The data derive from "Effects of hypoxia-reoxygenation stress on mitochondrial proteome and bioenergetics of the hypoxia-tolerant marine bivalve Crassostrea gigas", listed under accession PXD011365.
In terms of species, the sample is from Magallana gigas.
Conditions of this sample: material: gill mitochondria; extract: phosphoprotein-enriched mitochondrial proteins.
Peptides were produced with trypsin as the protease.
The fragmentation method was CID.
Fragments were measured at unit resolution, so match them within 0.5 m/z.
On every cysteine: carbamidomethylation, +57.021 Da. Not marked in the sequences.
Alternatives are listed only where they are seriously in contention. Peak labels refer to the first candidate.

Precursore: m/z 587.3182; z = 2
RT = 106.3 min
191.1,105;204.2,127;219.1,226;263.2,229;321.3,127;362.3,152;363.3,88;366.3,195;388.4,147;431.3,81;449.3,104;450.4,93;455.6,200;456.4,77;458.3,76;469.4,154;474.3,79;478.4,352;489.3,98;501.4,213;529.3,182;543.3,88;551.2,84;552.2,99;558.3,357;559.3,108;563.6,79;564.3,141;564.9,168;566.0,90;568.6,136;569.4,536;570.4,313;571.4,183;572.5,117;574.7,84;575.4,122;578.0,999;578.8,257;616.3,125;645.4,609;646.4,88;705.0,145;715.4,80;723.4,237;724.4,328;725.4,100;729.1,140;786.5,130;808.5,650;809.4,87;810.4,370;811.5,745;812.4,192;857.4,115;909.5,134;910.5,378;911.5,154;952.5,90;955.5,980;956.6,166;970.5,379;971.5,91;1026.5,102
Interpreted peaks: [(204.2, "y2"), (388.4, "y4"), (501.4, "y5"), (558.3, "y6"), (645.4, "y7"), (808.5, "y8"), (955.5, "y9"), (478.4, "y9++"), (1026.5, "y10"), (219.1, "b2"), (366.3, "b3"), (529.3, "b4"), (616.3, "b5"), (786.5, "b7"), (857.4, "b8"), (970.5, "b9"), (952.5, "b9-H2O"), (191.1, "a2"), (578.0, "precursor-H2O++"), (559.3, "y6 isotope"), (646.4, "y7 isotope"), (809.4, "y8 isotope"), (956.6, "y9 isotope"), (971.5, "b9 isotope")]
Best match: FAFYSGIAIGK
Est. probability: 0.99
Mods: none; Calculated monoisotopic mass: 1172.6230 Da; Precursor mass error: -1.0 ppm; Matched intensity: 48%; Precursor neutral mass: 1172.622 Da